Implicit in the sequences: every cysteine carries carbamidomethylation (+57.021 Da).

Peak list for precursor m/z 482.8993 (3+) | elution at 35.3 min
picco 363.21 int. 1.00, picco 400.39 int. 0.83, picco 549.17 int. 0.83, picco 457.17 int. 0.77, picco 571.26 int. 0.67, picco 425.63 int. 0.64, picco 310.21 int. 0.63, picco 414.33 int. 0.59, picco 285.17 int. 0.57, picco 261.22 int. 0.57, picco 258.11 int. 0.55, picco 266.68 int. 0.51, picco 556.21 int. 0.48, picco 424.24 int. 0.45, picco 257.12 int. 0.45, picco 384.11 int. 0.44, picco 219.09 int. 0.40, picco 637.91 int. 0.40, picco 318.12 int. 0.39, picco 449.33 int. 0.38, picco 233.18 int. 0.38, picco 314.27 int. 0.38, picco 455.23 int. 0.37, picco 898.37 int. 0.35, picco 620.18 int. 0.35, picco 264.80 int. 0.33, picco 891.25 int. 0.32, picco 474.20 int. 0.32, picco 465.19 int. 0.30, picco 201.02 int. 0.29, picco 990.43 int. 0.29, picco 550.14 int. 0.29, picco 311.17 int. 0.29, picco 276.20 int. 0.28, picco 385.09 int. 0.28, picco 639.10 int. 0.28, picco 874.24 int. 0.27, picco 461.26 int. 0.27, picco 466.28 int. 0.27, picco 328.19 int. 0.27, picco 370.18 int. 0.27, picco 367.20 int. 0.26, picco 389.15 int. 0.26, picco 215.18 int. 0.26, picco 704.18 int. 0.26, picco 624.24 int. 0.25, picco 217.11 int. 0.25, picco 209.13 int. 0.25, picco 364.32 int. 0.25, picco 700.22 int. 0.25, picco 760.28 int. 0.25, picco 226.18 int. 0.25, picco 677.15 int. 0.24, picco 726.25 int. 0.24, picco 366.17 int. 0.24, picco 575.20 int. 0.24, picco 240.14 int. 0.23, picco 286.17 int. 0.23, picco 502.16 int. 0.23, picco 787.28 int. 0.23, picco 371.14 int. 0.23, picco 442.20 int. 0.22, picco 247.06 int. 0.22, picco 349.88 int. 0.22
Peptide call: TAHFVMT[Dehydrated]GAWSEK (fairly confident)
Molecular formula: C66H95N17O18S
Monoisotopic mass: 1445.6762 Da
Share of listed intensity explained: 34%
Cleavages seen: 10 of 12
Species: Bacillus subtilis
Residues whose order the peaks leave open: T1-A2, E12-K13
Fragment assignments:
- y2+, 276.20
- b3+, 310.21
- y3+, 363.21
- y3+ M+1, 364.32
- b8++, 414.33
- y11+++, 425.63
- b4+, 457.17
- y4+, 549.17
- y4+ M+1, 550.14
- b5+, 556.21
- y5+, 620.18
- y11++, 637.91
- y6+, 677.15
- y7+, 760.28
- y8+, 891.25
- b9+, 898.37
- y9+, 990.43

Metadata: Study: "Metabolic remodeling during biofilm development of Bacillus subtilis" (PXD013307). The analysed material came from Bacillus subtilis subsp. subtilis NCIB 3610 = ATCC 6051 = DSM 10. Recorded for this sample: strain: NCIB 3610; material: pellicle biofilm cells; time: 32 h. Peptides were produced with trypsin as the protease. Fragmentation by HCD. MS2 resolution: low (0.5 m/z tolerance).